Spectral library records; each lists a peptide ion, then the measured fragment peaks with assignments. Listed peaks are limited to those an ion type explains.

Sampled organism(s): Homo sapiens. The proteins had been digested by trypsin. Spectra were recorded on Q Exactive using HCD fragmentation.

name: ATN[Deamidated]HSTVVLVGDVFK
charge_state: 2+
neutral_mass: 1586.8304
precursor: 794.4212
m_z: [110.071, 120.081, 129.102, 130.086, 145.097, 147.113, 225.098, 253.092, 272.123, 276.169, 294.181, 393.249, 397.182, 407.167, 425.177, 494.196, 512.208, 565.297, 595.244, 613.256, 641.862, 650.865, 664.365, 694.314, 699.371, 708.378, 712.323, 749.897, 758.901, 777.449, 785.416, 811.392, 876.517, 906.463, 924.477, 975.586, 1005.528, 1023.542, 1076.633, 1163.664, 1177.584, 1195.590, 1294.660, 1415.746]
intensity: [189, 254, 339, 135, 69, 300, 269, 103, 90, 90, 461, 204, 125, 140, 308, 97, 100, 400, 105, 80, 113, 193, 296, 157, 180, 140, 143, 85, 95, 346, 380, 199, 440, 110, 252, 271, 71, 162, 390, 999, 78, 179, 152, 88]
assignment: ["Imm-H", "Imm-F", "y1-H2O", "y1-NH3", "a2", "y1", "int HS", "int N[Deamidated]H", "int VGD", "y2-H2O", "y2", "y3", "a4", "b4-H2O", "b4", "b5-H2O", "b5", "y5", "b6-H2O", "b6", "y12-H2O 2+", "y12 2+", "y6", "b7-H2O", "y13-H2O 2+", "y13 2+", "b7", "y14-H2O 2+", "y14 2+", "y7", "parent-H2O 2+", "b8", "y8", "b9-H2O", "b9", "y9", "b10-H2O", "b10", "y10", "y11", "b12-H2O", "b12", "b13", "y13"]
Certainty: 99%

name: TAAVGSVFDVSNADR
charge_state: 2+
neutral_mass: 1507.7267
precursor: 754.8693
m_z: [120.081, 143.118, 145.097, 171.113, 173.092, 175.119, 226.118, 228.134, 242.149, 244.129, 283.140, 290.145, 299.170, 301.150, 315.168, 315.202, 325.186, 343.197, 361.182, 372.225, 382.208, 400.219, 469.240, 475.225, 487.250, 562.256, 568.304, 661.324, 776.351, 905.411, 906.393, 923.419, 1022.487, 1109.519, 1148.530, 1166.540, 1247.601, 1265.609, 1336.646]
intensity: [16, 97, 122, 48, 393, 128, 68, 19, 16, 627, 12, 18, 17, 39, 20, 105, 39, 72, 20, 13, 29, 12, 61, 37, 26, 145, 26, 264, 209, 13, 18, 647, 201, 240, 87, 999, 14, 181, 90]
assignment: ["Imm-F", "int AV-CO", "a2", "int AV", "b2", "y1", "b3-H2O", "int AVG", "int AAV", "b3", "int VSN-H2O", "y2", "int AAVG", "int VSN", "int AVGS", "a4", "b4-H2O", "b4", "y3", "a5", "b5-H2O", "b5", "b6-H2O", "y4", "b6", "y5", "b7-H2O", "y6", "y7", "y8-H2O", "y8-NH3", "y8", "y9", "y10", "y11-H2O", "y11", "y12-H2O", "y12", "y13"]
Certainty: 99%

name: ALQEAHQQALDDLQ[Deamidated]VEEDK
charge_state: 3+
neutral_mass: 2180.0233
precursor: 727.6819
m_z: [101.071, 102.055, 110.071, 129.102, 130.086, 147.113, 157.133, 185.128, 201.123, 229.118, 242.150, 258.108, 262.140, 311.134, 313.186, 329.145, 344.145, 358.160, 373.171, 391.182, 453.725, 466.203, 473.187, 489.240, 502.212, 520.224, 619.291, 650.325, 730.325, 748.334, 778.385, 834.887, 861.418, 870.406, 906.441, 926.420, 934.924, 976.445, 977.474, 989.951, 990.446, 998.956, 1091.469, 1204.557, 1275.594, 1320.614]
intensity: [241, 54, 90, 122, 73, 143, 999, 378, 82, 108, 59, 77, 211, 58, 83, 59, 106, 57, 145, 152, 117, 83, 103, 79, 105, 311, 377, 57, 121, 377, 88, 104, 252, 72, 188, 57, 75, 244, 354, 130, 332, 92, 507, 206, 127, 80]
assignment: ["Imm-Q", "Imm-E", "Imm-H", "y1-H2O", "y1-NH3", "y1", "a2", "b2", "int LD-CO", "int LD", "int LQ", "int QE", "y2", "int QEA-H2O", "b3", "int QEA", "int LDD", "int DLQ[Deamidated]", "y3-H2O", "y3", "b8 2+", "int QEAH", "int DDLQ[Deamidated]", "b9 2+", "y4-H2O", "y4", "y5", "b6", "y6-H2O", "y6", "b7", "y14 2+", "y7", "y15 2+", "b8", "y16-NH3 2+", "y16 2+", "y8", "b9", "y17-H2O 2+", "y17-NH3 2+", "y17 2+", "y9", "y10", "y11", "b12"]
Certainty: 99%